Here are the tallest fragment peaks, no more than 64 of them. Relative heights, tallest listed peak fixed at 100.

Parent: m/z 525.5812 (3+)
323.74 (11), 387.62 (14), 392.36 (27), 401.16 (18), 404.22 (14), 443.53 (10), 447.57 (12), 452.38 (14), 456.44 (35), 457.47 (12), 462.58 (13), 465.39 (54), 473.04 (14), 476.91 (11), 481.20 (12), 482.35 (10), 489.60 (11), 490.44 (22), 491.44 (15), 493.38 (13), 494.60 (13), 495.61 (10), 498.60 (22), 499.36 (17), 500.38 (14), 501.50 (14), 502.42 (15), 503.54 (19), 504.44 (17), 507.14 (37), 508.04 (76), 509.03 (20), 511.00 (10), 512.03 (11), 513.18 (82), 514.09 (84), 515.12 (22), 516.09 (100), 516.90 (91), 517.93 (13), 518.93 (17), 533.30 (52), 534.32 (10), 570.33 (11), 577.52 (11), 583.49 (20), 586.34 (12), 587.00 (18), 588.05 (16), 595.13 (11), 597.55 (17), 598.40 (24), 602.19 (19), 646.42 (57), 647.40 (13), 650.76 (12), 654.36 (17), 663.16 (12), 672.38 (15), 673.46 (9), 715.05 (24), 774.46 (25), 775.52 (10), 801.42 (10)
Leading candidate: EREEQEQIEEQK [firm]
Mods: none | Precursor mass error: -0.1 ppm | Backbone bonds with an ion: 5 of 11 | Measured neutral mass: 1573.722 Da | Stretches of unproven order: E1-Q5, E10-K12
Fragment ions:
- y3, 404.22
- y4, 533.30
- y5, 646.42
- y6, 774.46
- y7^2, 452.38
- b5, 672.38
- b6, 801.42
- b7^2, 465.39
- b9^2, 586.34
- b7-H2O^2, 456.44
- y4 iso1, 534.32
- y5 iso1, 647.40
- y6 iso1, 775.52

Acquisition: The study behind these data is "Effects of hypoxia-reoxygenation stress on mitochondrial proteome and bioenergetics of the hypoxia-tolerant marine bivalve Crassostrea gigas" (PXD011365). The sample analysed here came from Magallana gigas. Experimental condition: material: gill mitochondria; extract: phosphoprotein-enriched mitochondrial proteins. The enzyme used for digestion was trypsin. Expect fragment mass errors of up to 0.5 m/z.